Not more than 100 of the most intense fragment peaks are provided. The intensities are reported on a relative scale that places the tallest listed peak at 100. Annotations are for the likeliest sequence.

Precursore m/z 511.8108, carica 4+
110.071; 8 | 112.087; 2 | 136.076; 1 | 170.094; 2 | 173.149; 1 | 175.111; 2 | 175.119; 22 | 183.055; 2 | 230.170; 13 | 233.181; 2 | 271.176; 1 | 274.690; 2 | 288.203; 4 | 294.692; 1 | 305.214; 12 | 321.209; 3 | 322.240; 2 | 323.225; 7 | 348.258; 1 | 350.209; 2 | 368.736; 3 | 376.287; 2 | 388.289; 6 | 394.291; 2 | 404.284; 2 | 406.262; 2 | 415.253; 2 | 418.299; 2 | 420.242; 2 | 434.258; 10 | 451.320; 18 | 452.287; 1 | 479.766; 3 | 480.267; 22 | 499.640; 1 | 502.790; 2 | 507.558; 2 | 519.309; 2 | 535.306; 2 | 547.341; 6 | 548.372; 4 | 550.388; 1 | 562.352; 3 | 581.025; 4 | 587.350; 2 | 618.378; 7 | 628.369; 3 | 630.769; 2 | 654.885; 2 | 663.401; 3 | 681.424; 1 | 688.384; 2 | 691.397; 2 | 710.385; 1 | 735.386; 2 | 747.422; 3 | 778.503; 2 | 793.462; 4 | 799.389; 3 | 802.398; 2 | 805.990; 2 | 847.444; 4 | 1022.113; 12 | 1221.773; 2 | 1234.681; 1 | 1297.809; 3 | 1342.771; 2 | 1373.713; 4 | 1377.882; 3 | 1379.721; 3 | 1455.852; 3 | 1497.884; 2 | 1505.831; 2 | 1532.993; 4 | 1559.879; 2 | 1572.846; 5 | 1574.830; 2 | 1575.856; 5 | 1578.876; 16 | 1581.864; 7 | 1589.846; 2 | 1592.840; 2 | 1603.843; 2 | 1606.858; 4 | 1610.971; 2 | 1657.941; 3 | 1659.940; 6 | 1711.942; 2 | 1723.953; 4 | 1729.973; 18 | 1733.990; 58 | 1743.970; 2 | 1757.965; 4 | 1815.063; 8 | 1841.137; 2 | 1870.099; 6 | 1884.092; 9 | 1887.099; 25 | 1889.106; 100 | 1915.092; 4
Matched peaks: 175.119 is y1, 368.736 is y3 2+, 1297.809 is y5, 1497.884 is y7, 1610.971 is y8, 805.990 is y8 2+, 434.258 is b1, 547.341 is b2, 618.378 is b3, 747.422 is b4, 654.885 is b6 2+, 581.025 is b7 3+, 1870.099 is b8, 406.262 is a1, 507.558 is prec-NH3 4+, 112.087 is immonium R-NH3, 305.214 is cleaved tag
Proposed peptide: [TMTpro]-EIAEK[TMTpro]EK[TMTpro]ER
P(correct): 90%
PTMs: a TMTpro tag on the N-terminus, a TMTpro tag on K5 and a TMTpro tag on K7
Calculated monoisotopic mass: 2043.2146 Da
Precursor mass error: -0.2 ppm
Share of listed intensity explained: 15%
Cleavages seen: 7 of 8
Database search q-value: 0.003
Protein match: Radixin (Rdx, P26043)
Taxon: Mus musculus
Residues whose order the peaks leave open: K5-E6

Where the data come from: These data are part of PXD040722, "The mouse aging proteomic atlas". The sample under study is from Mus musculus. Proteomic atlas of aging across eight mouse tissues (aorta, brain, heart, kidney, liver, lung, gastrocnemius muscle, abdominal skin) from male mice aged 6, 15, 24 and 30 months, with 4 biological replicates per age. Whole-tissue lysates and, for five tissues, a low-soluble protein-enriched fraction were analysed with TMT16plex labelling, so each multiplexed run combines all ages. Experimental condition: strain: C57BL/6J; genotype: wild type; mixed in run: ages 6, 15, 24 and 30 months. Proteins were cut into peptides with trypsin. Data were collected on Orbitrap Fusion Lumos.